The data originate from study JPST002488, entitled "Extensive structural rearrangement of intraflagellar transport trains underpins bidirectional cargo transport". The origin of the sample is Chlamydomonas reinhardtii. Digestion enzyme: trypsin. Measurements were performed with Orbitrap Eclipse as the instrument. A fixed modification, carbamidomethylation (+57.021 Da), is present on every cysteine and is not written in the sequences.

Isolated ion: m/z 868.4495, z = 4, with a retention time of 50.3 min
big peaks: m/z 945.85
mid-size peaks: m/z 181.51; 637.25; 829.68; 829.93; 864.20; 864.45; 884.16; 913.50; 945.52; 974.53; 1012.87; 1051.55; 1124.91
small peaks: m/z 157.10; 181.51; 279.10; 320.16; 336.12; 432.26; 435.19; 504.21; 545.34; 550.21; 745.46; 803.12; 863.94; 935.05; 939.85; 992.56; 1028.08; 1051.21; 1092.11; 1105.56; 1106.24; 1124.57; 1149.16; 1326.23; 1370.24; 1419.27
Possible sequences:
  VGYDDSPSPEQLQADKEALRGENILTVLGSLR - very likely
Modified residues: none; Chemical formula: C149H244N42O53; Calculated mass: 3469.7689 Da; Matched intensity: 51%; Cleavages seen: 14 of 31; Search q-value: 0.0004; Protein match: Uncharacterized protein (CHLRE_14g623350v5, A0A2K3CY58); Protein positions: 168-199
Fragment ions:
b2 157.10
internal YD 279.10
b3 320.16
internal GYD 336.12
y4 432.26
b4 435.19
y5 545.34
b5 550.21
b6 637.25
y7 745.46
p-H2O++++ 863.94
p-NH3++++ 864.20
p-NH3++++ iso1 864.45
y24+++ 884.16
y17++ 935.05
y26+++ 945.52
y27+++ 974.53
y18++ 992.56
y28+++ 1012.87
y19++ 1028.08
y29+++ 1051.21
y20++ 1092.11
y30+++ 1105.56
y31+++ 1124.57
y31+++ iso1 1124.91